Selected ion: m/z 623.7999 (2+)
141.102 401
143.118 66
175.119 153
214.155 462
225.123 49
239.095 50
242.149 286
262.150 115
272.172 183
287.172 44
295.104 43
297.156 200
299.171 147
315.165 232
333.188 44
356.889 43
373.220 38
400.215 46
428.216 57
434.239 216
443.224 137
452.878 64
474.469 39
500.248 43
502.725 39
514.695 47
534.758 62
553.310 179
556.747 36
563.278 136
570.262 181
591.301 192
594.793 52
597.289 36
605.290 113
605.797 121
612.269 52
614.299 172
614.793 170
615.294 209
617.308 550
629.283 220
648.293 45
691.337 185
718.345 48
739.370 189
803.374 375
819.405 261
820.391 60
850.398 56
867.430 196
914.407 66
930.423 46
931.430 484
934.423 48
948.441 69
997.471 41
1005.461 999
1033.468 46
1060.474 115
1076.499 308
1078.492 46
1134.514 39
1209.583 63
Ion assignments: 143.118 a1 | 175.119 y1 | 214.155 a2 | 225.123 b2-NH3 | 242.149 b2 | 262.150 y2 | 299.171 b3 | 333.188 y3 | 428.216 b4 | 434.239 y4 | 563.278 y5 | 614.793 precursor-H2O 2+ | 615.294 precursor-NH3 2+ | 691.337 y6 | 819.405 y7 | 930.423 y8-H2O | 948.441 y8 | 1005.461 y9 | 1076.499 y10
Top candidate: (ac)-KAGEQQETASR (90%)
Elemental formula: C49H83N17O21
Monoisotopic mass: 1245.5949 Da
Matched intensity: 42%
Bond coverage: 10 of 10
Precursor neutral mass: 1245.585 Da
Order not fixed by the main ion series: none

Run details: The material is from Homo sapiens. Sample details: run type: fraction series; strain: Jurkat; material: cell lysate; extract: ubiquitinated peptides (COFRADIC enrichment); method: Q Exactive. Digestion was done with trypsin. Fragmentation = HCD.